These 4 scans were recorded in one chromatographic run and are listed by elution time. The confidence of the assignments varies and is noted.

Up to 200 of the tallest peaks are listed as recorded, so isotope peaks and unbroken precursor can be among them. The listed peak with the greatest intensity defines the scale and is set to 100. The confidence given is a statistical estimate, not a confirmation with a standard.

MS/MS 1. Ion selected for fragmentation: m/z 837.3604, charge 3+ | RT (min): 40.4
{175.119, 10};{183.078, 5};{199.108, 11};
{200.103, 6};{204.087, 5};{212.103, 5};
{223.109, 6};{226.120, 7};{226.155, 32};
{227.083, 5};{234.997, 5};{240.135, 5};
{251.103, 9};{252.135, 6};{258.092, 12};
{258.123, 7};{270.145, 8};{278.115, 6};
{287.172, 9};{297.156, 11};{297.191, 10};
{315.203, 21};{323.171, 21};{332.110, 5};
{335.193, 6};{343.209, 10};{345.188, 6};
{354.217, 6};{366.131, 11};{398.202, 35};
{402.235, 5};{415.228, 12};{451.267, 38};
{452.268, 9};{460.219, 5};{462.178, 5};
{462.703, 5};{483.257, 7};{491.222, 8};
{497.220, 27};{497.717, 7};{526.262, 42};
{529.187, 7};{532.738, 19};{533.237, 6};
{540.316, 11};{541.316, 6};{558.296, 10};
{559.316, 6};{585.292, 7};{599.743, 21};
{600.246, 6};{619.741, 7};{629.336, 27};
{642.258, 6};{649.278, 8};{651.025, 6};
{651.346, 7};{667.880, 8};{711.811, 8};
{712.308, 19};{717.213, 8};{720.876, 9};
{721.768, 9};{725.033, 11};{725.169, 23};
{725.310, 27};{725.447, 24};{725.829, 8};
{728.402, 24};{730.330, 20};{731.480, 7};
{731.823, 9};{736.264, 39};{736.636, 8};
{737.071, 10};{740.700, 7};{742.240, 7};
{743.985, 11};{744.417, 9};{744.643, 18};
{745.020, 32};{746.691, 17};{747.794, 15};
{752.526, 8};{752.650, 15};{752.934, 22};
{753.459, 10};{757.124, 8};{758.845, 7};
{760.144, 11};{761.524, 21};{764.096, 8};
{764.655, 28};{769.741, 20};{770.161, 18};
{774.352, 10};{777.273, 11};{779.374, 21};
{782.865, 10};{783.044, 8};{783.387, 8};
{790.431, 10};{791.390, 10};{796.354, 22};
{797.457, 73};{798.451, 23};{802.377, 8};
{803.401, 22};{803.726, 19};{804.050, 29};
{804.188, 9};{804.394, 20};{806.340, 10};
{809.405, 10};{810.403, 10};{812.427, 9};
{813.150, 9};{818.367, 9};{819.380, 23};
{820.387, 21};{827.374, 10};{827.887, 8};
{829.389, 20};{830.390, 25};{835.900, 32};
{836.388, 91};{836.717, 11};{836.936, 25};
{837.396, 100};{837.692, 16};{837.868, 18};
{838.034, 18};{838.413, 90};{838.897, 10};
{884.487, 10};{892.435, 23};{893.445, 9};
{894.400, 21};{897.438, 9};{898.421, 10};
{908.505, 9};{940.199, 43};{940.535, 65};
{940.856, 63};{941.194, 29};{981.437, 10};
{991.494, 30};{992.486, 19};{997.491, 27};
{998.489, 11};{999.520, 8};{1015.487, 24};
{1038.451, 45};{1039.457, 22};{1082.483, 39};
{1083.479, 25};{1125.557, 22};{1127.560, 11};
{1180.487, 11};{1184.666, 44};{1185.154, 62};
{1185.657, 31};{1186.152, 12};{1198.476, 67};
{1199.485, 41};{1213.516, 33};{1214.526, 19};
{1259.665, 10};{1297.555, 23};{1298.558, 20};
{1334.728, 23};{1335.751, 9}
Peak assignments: 335.193 -> y3 +TSK | 585.292 -> y5 +SY | 779.374 -> y7 +GH | 894.400 -> y8 +D | 981.437 -> y9 +S | 491.222 -> y9²⁺ | 1038.451 -> y10 +G | 1198.476 -> y11 +C(cam) | 599.743 -> y11²⁺ | 1297.555 -> y12 +V | 649.278 -> y12²⁺ | 529.187 -> b4 | 725.310 -> b6 +PV | 796.354 -> b7 +A | 462.703 -> b8²⁺ +Q | 1082.483 -> b10 +SA | 1213.516 -> b11 +M | 1180.487 -> y11-H2O | 497.220 -> b9-H2O²⁺ | 532.738 -> b10-H2O²⁺ | 483.257 -> internal-PVAQS | 497.717 -> b9-H2O²⁺ isotope | 533.237 -> b10-H2O²⁺ isotope | 600.246 -> y11²⁺ isotope | 1039.457 -> y10 isotope | 1083.479 -> b10 isotope | 1199.485 -> y11 isotope | 1214.526 -> b11 isotope | 1298.558 -> y12 isotope
Best match: C(pyrocam)KPC(cam)PVAQSAMVC(cam)GSDGHSYTSK [35%]

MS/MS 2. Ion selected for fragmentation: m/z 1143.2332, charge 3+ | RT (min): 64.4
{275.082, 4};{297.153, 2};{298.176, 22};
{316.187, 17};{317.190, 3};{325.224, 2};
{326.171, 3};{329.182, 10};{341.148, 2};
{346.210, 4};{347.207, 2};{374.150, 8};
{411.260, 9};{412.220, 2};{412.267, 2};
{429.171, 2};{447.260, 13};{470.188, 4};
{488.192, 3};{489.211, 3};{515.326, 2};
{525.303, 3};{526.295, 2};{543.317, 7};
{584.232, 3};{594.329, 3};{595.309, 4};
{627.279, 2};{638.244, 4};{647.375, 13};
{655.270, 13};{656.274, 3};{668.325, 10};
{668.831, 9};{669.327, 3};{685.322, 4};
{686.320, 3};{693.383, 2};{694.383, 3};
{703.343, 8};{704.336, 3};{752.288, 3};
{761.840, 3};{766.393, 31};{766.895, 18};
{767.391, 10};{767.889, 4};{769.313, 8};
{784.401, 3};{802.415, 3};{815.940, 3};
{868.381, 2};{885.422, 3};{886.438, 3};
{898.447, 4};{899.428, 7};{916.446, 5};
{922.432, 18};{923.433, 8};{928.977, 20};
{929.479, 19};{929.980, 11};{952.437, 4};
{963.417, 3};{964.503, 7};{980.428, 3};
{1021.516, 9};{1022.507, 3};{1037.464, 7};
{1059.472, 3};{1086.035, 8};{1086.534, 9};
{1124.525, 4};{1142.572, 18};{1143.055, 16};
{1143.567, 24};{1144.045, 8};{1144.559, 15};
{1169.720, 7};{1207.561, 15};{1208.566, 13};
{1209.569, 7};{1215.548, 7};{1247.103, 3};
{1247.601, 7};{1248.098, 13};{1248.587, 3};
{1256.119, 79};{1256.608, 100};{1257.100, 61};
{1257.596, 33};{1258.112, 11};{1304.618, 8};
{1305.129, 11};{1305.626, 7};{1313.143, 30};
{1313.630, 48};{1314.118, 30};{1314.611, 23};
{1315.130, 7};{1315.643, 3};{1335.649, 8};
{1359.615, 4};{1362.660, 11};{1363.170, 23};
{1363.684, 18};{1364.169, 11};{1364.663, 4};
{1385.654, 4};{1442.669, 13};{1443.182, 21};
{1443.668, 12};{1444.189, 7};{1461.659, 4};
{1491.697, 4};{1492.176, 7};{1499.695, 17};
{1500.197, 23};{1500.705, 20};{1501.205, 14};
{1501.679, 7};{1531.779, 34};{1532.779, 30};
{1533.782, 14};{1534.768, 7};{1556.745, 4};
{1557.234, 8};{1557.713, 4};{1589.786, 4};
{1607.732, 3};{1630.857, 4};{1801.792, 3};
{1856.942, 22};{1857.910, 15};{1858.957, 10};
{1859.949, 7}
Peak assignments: 346.210 -> y3 +QAK | 447.260 -> y4 +T | 647.375 -> y6 +TV | 922.432 -> y8 +C(cam)D | 1037.464 -> y9 +D | 1207.561 -> y11 +GL | 1335.649 -> y12 +K | 668.325 -> y12²⁺ | 1531.779 -> y14 +PV | 766.393 -> y14²⁺ | 1630.857 -> y15 +V | 815.940 -> y15²⁺ | 1856.942 -> y17 +PE | 928.977 -> y17²⁺ | 964.503 -> y18²⁺ +A | 1021.516 -> y19²⁺ +N | 1086.035 -> y20²⁺ +E | 1256.119 -> y23²⁺ +PEN | 1313.143 -> y24²⁺ +N | 1362.660 -> y25²⁺ +V | 1442.669 -> y26²⁺ +C(cam) | 316.187 -> b3 +TLT | 543.317 -> b5 +LN | 703.343 -> b6 +C(cam) | 802.415 -> b7 +V | 916.446 -> b8 +N | 1385.654 -> b12 | 1499.695 -> b13 +N | 329.182 -> y3-NH3 | 1247.103 -> y23-H2O²⁺ | 1247.601 -> y23-NH3²⁺ | 1304.618 -> y24-NH3²⁺ | 298.176 -> b3-H2O | 411.260 -> b4-H2O | 525.303 -> b5-H2O | 526.295 -> b5-NH3 | 685.322 -> b6-H2O | 784.401 -> b7-H2O | 898.447 -> b8-H2O | 899.428 -> b8-NH3 | 1124.525 -> b10-H2O | 275.082 -> internal-NC(cam) | 325.224 -> internal-PVK | 326.171 -> internal-PEV | 341.148 -> internal-NPE | 374.150 -> internal-NC(cam)V | 429.171 -> internal-NENA | 470.188 -> internal-PENE | 488.192 -> internal-NC(cam)VN | 489.211 -> internal-TLNC(cam) | 584.232 -> internal-PENEN | 655.270 -> internal-PENENA | 317.190 -> b3 isotope | 412.267 -> b4-H2O isotope | 656.274 -> internal-PENENA isotope | 668.831 -> y12²⁺ isotope | 669.327 -> y12²⁺ 2nd isotope | 686.320 -> b6-H2O isotope | 766.895 -> y14²⁺ isotope | 767.391 -> y14²⁺ 2nd isotope | 767.889 -> y14²⁺ 3rd isotope | 923.433 -> y8 isotope | 929.479 -> y17²⁺ isotope | 929.980 -> y17²⁺ 2nd isotope | 1086.534 -> y20²⁺ isotope | 1208.566 -> y11 isotope | 1209.569 -> y11 2nd isotope | 1248.098 -> y23-NH3²⁺ isotope | 1305.129 -> y24-NH3²⁺ isotope | 1305.626 -> y24-NH3²⁺ 2nd isotope | 1363.170 -> y25²⁺ isotope | 1443.182 -> y26²⁺ isotope | 1500.705 -> b13 isotope | 1532.779 -> y14 isotope | 1533.782 -> y14 2nd isotope
Best match: TLTLNC(cam)VNPENENAPEVPVKGLDC(cam)DTVTQAK picked at isotope +1 [99%]

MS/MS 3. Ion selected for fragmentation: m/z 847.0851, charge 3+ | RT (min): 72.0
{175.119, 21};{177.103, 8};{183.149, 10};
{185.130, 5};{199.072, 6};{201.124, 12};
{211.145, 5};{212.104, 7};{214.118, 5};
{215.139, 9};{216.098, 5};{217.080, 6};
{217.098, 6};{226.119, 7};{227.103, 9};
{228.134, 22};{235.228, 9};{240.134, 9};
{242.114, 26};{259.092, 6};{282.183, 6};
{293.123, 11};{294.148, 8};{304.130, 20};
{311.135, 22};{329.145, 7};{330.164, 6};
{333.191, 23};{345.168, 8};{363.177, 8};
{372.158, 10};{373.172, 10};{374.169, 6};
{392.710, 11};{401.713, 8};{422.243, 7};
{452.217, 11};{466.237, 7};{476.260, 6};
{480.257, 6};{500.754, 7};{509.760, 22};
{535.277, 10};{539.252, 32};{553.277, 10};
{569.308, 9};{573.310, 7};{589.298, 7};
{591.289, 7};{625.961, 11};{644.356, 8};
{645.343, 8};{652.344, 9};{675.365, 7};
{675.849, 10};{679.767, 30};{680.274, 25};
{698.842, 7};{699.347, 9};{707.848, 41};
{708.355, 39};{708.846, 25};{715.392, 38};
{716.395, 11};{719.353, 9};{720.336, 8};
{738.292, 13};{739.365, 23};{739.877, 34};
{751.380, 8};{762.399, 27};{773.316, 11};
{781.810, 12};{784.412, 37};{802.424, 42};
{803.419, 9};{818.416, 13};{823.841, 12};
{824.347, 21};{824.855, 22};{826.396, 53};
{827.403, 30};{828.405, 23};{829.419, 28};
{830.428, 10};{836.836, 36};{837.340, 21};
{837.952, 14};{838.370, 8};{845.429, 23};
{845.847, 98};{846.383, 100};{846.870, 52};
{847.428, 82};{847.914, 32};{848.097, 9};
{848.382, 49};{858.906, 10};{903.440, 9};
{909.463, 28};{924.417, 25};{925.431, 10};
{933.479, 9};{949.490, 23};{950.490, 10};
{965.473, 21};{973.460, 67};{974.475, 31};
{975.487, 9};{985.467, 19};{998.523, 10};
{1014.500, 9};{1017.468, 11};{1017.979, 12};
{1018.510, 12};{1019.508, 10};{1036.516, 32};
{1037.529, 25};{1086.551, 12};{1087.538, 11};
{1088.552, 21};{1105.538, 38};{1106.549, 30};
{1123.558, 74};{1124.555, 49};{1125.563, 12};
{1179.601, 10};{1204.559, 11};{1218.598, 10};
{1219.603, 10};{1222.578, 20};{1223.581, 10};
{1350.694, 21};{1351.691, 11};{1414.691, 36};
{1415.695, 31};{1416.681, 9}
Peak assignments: 294.148 -> y2 +M(ox)K | 452.217 -> y4 +SA | 539.252 -> y5 +S | 652.344 -> y6 +L | 739.365 -> y7 +S | 826.396 -> y8 +S | 973.460 -> y9 +F | 1086.551 -> y10 +L | 1414.691 -> y14 | 707.848 -> y14²⁺ | 363.177 -> b3 +HPQ | 573.310 -> b5 +PL | 644.356 -> b6 +A | 715.392 -> b7 +A | 802.424 -> b8 +S | 401.713 -> b8²⁺ | 949.490 -> b9 +F | 1036.516 -> b10 +S | 1123.558 -> b11 +S | 675.365 -> y7-CH4SO | 762.399 -> y8-CH4SO | 909.463 -> y9-CH4SO | 1350.694 -> y14-CH4SO | 675.849 -> y14-CH4SO²⁺ | 698.842 -> y14-H2O²⁺ | 699.347 -> y14-NH3²⁺ | 345.168 -> b3-H2O | 784.412 -> b8-H2O | 392.710 -> b8-H2O²⁺ | 466.237 -> b9-H2O²⁺ | 1018.510 -> b10-H2O | 509.760 -> b10-H2O²⁺ | 1105.538 -> b11-H2O | 553.277 -> b11-H2O²⁺ | 183.149 -> internal-PL-CO | 185.130 -> internal-LA | 201.124 -> internal-SL | 211.145 -> internal-PL | 226.119 -> internal-PQ | 242.114 -> internal-SPG | 282.183 -> internal-PLA | 329.145 -> internal-SSPG | 589.298 -> internal-PGSSLF | 708.355 -> y14²⁺ isotope | 716.395 -> b7 isotope | 827.403 -> y8 isotope | 828.405 -> y8 2nd isotope | 950.490 -> b9 isotope | 1019.508 -> b10-H2O isotope | 1106.549 -> b11-H2O isotope | 1124.555 -> b11 isotope | 1125.563 -> b11 2nd isotope | 1351.691 -> y14-CH4SO isotope | 1415.695 -> y14 isotope
Best match: HPQPLAASFSSPGSSLFSSLSSAM(ox)K picked at isotope +2 [99%]

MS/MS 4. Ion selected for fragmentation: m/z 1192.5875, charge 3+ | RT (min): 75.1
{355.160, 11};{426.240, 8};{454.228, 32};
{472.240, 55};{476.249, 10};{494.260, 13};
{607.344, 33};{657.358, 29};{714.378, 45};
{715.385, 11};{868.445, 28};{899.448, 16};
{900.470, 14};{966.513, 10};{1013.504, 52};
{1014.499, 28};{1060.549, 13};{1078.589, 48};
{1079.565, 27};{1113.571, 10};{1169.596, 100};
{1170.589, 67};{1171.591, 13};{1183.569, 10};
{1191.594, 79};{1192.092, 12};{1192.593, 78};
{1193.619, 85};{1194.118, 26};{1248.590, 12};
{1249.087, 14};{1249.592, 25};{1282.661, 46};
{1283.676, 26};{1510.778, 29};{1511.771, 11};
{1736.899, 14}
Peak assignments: 657.358 -> y6 | 714.378 -> y7 +G | 899.448 -> y9 +GQ | 1013.504 -> y10 +N | 1169.596 -> y12 +GV | 1282.661 -> y13 +I | 1510.778 -> y15 +DI | 868.445 -> y18²⁺ +PGA | 1248.590 -> y26²⁺ | 472.240 -> b4 | 1078.589 -> b10 | 355.160 -> b3-H2O | 454.228 -> b4-H2O | 1060.549 -> b10-H2O | 1170.589 -> prec-CH4SO³⁺ | 494.260 -> internal-PGPLE | 607.344 -> internal-PGPLEI | 715.385 -> y7 isotope | 1014.499 -> y10 isotope | 1249.087 -> y26²⁺ isotope | 1249.592 -> y26²⁺ 2nd isotope | 1511.771 -> y15 isotope
Best match: EDKVPGPLEIPSGM(ox)EDAGPGADIIGVNGQGPNLEGK picked at isotope +2 [90%]

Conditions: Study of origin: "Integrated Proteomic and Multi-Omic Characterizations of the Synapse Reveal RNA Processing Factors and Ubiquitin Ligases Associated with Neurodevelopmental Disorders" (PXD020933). Organisms in this study: Homo sapiens and Mus musculus. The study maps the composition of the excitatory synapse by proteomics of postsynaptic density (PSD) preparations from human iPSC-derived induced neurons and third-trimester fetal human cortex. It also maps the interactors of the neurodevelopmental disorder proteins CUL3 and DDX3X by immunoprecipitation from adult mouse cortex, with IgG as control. Digested with trypsin. Instrument: Q Exactive (fragmentation by HCD).